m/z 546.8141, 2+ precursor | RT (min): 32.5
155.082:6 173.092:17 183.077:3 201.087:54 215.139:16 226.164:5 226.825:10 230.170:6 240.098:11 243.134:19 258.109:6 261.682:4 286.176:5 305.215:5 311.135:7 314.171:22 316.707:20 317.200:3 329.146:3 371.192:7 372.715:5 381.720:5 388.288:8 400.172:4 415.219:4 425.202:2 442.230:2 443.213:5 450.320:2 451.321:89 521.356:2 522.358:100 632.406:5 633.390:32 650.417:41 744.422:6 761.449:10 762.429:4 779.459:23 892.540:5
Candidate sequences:
* AELEQAK(+304.21)	99%
Monoisotopic mass: 1091.6147 Da; Intensity explained: 86%; Backbone bonds with an ion: 5 of 6; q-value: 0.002; Precursor neutral mass: 1091.614 Da; Residues whose order the peaks leave open: A1-E2
Fragment assignments: y1 = 451.321, y2 = 522.358, y3 = 650.417, y4 = 779.459, y5 = 892.540, b2 = 201.087, b3 = 314.171, b4 = 443.213, y3-H2O = 632.406, y3-NH3 = 633.390, y4-H2O = 761.449, y4-NH3 = 762.429, y4-NH3²⁺ = 381.720, b2-H2O = 183.077, b4-H2O = 425.202, a2 = 173.092, a3 = 286.176, a4 = 415.219, internal EL-CO = 215.139, internal EQ-H2O = 240.098, internal EL = 243.134, internal EQ = 258.109, internal EQA-H2O = 311.135, internal EQA = 329.146, internal LEQ = 371.192, internal LEQA = 442.230, whole tag = 305.215

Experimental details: Protease used: trypsin. Data acquired on Orbitrap Fusion Lumos.